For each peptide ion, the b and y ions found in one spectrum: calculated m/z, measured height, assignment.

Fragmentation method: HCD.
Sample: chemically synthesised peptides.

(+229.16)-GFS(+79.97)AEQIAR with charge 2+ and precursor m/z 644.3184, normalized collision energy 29
175.119[85](y1) 246.156[23](y2) 287.192[29](b1) 359.240[16](y3) 434.260[23](b2) 487.299[65](y4) 616.341[17](y5) 687.378[100](y6)
801.338[23](b5) 929.397[23](b6) 1042.481[12](b7) 1113.518[15](b8)

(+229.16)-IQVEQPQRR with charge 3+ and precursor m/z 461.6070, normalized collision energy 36
166.114[1](y2++) 175.119[88](y1) 278.669[22](y4++) 331.220[4](y2) 342.699[46](y5++) 343.254[37](b1) 407.220[5](y6++) 456.754[5](y7++)
471.313[100](b2) 520.783[23](y8++) 556.331[20](y4) 570.381[61](b3) 604.851[15](b8++) 684.390[7](y5) 699.424[69](b4) 813.433[4](y6)
827.482[14](b5) 912.501[3](y7) 1040.560[1](y8)

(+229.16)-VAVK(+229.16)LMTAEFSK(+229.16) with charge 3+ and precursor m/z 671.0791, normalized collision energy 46
329.239[64](b1) 376.276[100](y1) 400.276[65](b2) 428.805[38](b4++) 463.308[35](y2) 485.347[34](b5++) 499.344[40](b3) 550.867[18](b6++)
601.391[13](b7++) 610.376[32](y3) 636.909[9](b8++) 739.419[18](y4) 756.947[5](y9++) 810.456[16](y5) 841.999[7](y11++) 856.602[8](b4)
911.504[16](y6) 1042.544[12](y7) 1155.628[5](y8)

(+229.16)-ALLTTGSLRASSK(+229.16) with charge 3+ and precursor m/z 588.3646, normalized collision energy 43
301.207[100](b1) 376.276[31](y1) 389.243[5](y5++) 414.291[91](b2) 445.785[5](y6++) 463.308[33](y2) 489.301[2](y7++) 517.811[5](y8++)
527.375[57](b3) 550.340[51](y3) 568.335[9](y9++) 571.858[11](b9++) 607.377[1](b10++) 618.859[15](y10++) 621.377[64](y4) 628.423[30](b4)
650.893[2](b11++) 675.401[17](y11++) 694.409[4](b12++) 729.471[9](b5) 731.943[20](y12++) 777.478[2](y5) 786.492[18](b6) 873.524[24](b7)
986.608[3](b8) 1034.616[2](y8) 1135.663[4](y9) 1236.711[7](y10)

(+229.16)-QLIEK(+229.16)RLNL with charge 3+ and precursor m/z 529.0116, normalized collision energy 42
132.102[6](y1) 246.145[10](y2) 358.229[89](b1) 359.229[10](y3) 436.798[41](y5++) 471.313[100](b2) 501.319[8](y6++) 515.330[5](y4)
535.852[32](b5++) 557.861[16](y7++) 584.397[37](b3) 613.903[8](b6++) 614.403[22](y8++) 670.445[4](b7++) 713.440[31](b4) 1001.630[4](y6)
1114.715[3](y7) 1227.799[3](y8)

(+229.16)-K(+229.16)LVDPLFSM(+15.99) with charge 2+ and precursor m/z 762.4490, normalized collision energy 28
166.053[11](y1) 253.085[24](y2) 400.154[14](y3) 457.807[100](b4++) 506.334[4](b5++) 513.238[1](y4) 562.876[34](b6++) 587.428[3](b1)
610.291[29](y5) 636.410[58](b7++) 679.926[35](b8++) 700.512[3](b2) 725.317[3](y6) 799.581[9](b3) 914.608[42](b4) 1124.744[10](b6)
1271.813[8](b7) 1358.845[1](b8)

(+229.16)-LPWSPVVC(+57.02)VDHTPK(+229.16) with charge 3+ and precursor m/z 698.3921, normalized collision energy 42
237.168[1](y2++) 343.254[41](b1) 376.276[26](y1) 440.307[4](b2) 473.328[100](y2) 543.284[2](y7++) 574.376[15](y3) 592.818[2](y8++)
626.386[9](b3) 690.879[2](y10++) 711.435[6](y4) 713.418[29](b4) 826.462[4](y5) 909.540[12](b6) 925.530[1](y6) 1008.608[4](b7)
1085.561[1](y7) 1168.639[2](b8) 1382.734[2](b10)

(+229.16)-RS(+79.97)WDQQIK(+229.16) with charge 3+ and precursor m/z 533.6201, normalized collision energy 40
193.639[11](b1++) 277.138[17](b2++) 376.276[100](y1) 386.271[10](b1) 427.692[52](b4++) 489.360[47](y2) 491.721[11](b5++) 555.750[9](b6++)
617.418[17](y3) 745.477[24](y4)

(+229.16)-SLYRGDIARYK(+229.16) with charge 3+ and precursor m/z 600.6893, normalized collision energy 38
317.202[5](b1) 375.229[3](b4++) 376.276[24](y1) 430.286[8](b2) 440.284[100](y5++) 461.253[32](b6++) 526.309[5](y7++) 539.339[22](y2)
593.350[5](b3) 631.364[8](b9++) 749.451[11](b4) 806.472[8](b5) 879.561[8](y5) 921.499[27](b6) 1051.610[3](y7)

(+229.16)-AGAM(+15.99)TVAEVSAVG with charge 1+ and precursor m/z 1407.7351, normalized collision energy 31
301.207[23](b1) 358.229[12](b2) 429.266[39](b3) 576.301[20](b4) 677.349[38](b5) 776.417[61](b6) 847.455[42](b7) 976.497[100](b8)
1075.566[67](b9) 1162.598[39](b10) 1233.635[27](b11) 1332.703[29](b12)

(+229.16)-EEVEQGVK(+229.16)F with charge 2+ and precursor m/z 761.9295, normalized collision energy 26
359.213[22](b1) 488.255[37](b2) 523.344[31](y2) 587.324[27](b3) 622.413[6](y3) 679.390[100](b8++) 716.366[35](b4) 807.493[33](y5)
844.425[27](b5) 901.446[13](b6) 936.535[28](y6) 1000.515[24](b7) 1035.604[26](y7) 1164.646[18](y8)

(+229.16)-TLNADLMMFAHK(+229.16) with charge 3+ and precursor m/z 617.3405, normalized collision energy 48
257.171[18](y2++) 292.690[4](y3++) 331.218[18](b1) 376.276[49](y1) 444.302[15](b2) 513.335[23](y2) 558.345[27](b3) 584.372[10](y3)
629.382[11](b4) 731.440[4](y4) 744.409[100](b5) 857.493[22](b6) 862.481[2](y5) 988.534[7](b7)

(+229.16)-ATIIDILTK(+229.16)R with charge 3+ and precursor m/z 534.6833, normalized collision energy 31
175.119[5](y1) 301.207[2](b1) 373.758[1](y4++) 402.255[2](b2) 430.300[100](y5++) 487.813[1](y6++) 515.339[8](b3) 600.898[1](y8++)
628.423[3](b4) 633.424[1](y3) 651.421[5](y9++) 714.466[10](b9++) 743.450[62](b5) 746.509[1](y4) 856.534[6](b6)